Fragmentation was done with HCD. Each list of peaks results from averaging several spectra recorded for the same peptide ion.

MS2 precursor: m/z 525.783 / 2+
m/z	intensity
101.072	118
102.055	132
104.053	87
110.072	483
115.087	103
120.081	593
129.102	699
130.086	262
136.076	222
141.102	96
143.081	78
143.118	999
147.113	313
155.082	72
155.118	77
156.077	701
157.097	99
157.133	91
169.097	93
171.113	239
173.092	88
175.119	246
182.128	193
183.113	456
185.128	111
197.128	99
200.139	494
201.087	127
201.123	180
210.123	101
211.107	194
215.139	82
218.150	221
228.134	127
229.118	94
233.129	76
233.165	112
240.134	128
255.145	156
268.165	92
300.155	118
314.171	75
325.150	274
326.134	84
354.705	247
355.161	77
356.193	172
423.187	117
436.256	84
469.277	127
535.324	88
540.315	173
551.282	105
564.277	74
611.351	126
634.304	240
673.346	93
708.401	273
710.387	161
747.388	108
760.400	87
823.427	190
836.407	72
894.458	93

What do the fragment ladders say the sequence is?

Precursor m/z 525.783 at 2+ works out to 1049.551 Da neutral mass.

y series read C-terminus first; origin at water plus a proton (19.018):
y1 156.077: +137.059 = H
y2 255.145: +99.068 = V
y3 356.193: +101.048 = T
y4 469.277: +113.084 = L/I
y5 540.315: +71.038 = A
y6 611.351: +71.036 = A
y7 708.401: +97.050 = P
y8 823.427: +115.026 = D
The whole peptide (MH+) lies 227.13 above the last y ion, matching a gap, perhaps A + R, or L/I + N, or Q + V

Combined: (227.13 Da)DPAALTVH. These steps give only the mass of each gap. L stands for leucine or isoleucine, which have the same mass.

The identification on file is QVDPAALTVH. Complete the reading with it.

227.13 Da is QV, whose residues add up to 227.127.
Peptide mass: 1049.551 Da (calculated).

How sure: 0.99
Interpreted peaks: a1 101.072, imm. H 110.072, y1 156.077, a2 200.139, b2-H2O 210.123, b2-NH3 211.107, b2 228.134, internal PAA 240.134, y2 255.145, b3-H2O 325.150, b3-NH3 326.134, y7²⁺ 354.705, internal DPAA 355.161, y3 356.193, b4-NH3 423.187, y4 469.277, y5 540.315, b6-H2O 564.277, y6 611.351, y7 708.401, y8 823.427